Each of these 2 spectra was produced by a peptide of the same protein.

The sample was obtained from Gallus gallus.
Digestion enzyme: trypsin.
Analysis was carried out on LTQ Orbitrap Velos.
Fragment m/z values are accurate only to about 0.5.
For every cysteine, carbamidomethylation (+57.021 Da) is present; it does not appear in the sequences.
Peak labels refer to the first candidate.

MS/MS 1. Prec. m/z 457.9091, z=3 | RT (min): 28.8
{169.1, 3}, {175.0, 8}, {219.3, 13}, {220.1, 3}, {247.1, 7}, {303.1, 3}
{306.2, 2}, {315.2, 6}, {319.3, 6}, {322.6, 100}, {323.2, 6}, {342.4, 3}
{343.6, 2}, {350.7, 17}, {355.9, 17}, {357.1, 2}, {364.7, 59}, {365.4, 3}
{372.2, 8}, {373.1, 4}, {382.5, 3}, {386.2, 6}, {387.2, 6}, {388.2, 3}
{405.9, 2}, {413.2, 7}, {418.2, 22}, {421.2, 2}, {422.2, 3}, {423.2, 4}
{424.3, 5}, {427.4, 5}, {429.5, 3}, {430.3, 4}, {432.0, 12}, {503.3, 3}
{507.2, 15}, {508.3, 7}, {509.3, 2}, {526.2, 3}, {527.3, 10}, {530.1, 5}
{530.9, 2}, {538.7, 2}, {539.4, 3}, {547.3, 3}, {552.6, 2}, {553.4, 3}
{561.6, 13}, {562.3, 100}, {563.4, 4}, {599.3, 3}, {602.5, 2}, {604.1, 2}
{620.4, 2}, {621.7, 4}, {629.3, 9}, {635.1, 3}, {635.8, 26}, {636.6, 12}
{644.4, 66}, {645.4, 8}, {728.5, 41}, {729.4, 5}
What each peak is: 175.0 is y1, 319.3 is y3, 322.6 is y6(2+), 355.9 is b6-18(2+), 364.7 is b6(2+), 372.2 is y7(2+), 507.2 is y9-17(2+) or y9-18(2+), 527.3 is b9(2+), 547.3 is y5, 629.3 is b5, 644.4 is y6, 645.4 is y6 iso1, 728.5 is b6, 729.4 is b6 iso1
Proposed peptides:
* ARNTWVPVEGSR (98%)

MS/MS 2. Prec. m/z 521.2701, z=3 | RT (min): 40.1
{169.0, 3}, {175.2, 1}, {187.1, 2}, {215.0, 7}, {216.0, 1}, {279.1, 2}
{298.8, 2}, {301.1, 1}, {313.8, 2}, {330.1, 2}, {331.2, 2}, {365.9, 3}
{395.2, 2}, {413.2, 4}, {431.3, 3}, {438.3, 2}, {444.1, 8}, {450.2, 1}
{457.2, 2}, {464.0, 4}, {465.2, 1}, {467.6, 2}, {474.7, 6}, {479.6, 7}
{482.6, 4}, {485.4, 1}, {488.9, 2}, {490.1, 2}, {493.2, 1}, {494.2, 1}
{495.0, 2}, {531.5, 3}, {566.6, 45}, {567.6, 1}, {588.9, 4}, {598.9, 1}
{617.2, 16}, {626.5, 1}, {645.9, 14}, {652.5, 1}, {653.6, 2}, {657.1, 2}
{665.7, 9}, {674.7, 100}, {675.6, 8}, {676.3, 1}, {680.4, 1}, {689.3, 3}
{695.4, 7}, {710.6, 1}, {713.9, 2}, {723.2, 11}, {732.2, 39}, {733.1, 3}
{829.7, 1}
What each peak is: 187.1 is a2, 215.0 is b2, 413.2 is b4-18, 431.3 is b4, 444.1 is y7(2+) or y12-18(3+), 479.6 is y8(2+), 566.6 is y10(2+), 617.2 is y11(2+), 645.9 is b12(2+), 665.7 is y12-18(2+) or y12-17(2+), 674.7 is y12(2+), 723.2 is y13-18(2+) or y13-17(2+), 732.2 is y13(2+)
Proposed peptides:
* VDDTSSAFITPRPR (99%)

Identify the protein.
Zona pellucida sperm-binding protein 3 (ZP3, P79762).

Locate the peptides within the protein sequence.
VDDTSSAFITPRPR (257-270), ARNTWVPVEGSR (318-329).

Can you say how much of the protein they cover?
Coverage 6% (26/437 residues).